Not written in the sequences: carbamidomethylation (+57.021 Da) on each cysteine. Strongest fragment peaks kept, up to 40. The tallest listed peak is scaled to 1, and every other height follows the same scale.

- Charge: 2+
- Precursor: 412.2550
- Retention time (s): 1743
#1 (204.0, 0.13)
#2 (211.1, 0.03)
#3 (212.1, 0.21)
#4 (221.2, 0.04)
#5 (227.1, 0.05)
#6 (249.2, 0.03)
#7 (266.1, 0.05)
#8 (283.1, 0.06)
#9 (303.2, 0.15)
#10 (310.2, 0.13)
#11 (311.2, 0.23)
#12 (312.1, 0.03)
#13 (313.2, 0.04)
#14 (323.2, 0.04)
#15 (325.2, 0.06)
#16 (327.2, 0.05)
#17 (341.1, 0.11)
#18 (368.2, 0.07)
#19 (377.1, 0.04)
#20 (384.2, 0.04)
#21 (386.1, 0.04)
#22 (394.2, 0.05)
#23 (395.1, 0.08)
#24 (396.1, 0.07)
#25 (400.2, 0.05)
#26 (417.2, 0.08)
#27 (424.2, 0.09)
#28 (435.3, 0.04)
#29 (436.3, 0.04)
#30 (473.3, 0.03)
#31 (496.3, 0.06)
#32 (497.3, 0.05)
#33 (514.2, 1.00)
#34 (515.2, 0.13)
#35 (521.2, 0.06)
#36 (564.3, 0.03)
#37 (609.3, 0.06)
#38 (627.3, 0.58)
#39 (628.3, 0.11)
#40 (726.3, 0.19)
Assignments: 204.0 y2, 303.2 y3, 417.2 y4, 514.2 y5, 627.3 y6, 726.3 y7, 310.2 b3, 521.2 b5, 400.2 y4-NH3, 496.3 y5-H2O, 609.3 y6-H2O, 515.2 y5 iso1, 628.3 y6 iso1
Match: PVIPNVGK, probability 99%
Modifications: none
Molecular formula: C38H66N10O10
Monoisotopic mass: 822.4963 Da
Precursor mass error: -1.1 ppm
Share of listed intensity explained: 61%
Bonds covered: 6 of 7
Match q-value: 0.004
Source protein: tRNA nuclease WapA (wapA, Q07833)
Position in protein: 614-621
Precursor neutral mass: 822.495 Da
Order taken from the database: G7-K8

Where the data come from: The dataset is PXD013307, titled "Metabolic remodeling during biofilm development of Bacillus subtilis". The biological source of the sample is Bacillus subtilis subsp. subtilis NCIB 3610 = ATCC 6051 = DSM 10. The sample: strain: NCIB 3610; material: pellicle biofilm cells; time: 28 h. Enzyme used for proteolysis: trypsin. Precursor fragmentation: HCD. Expect fragment mass errors of up to 0.5 m/z.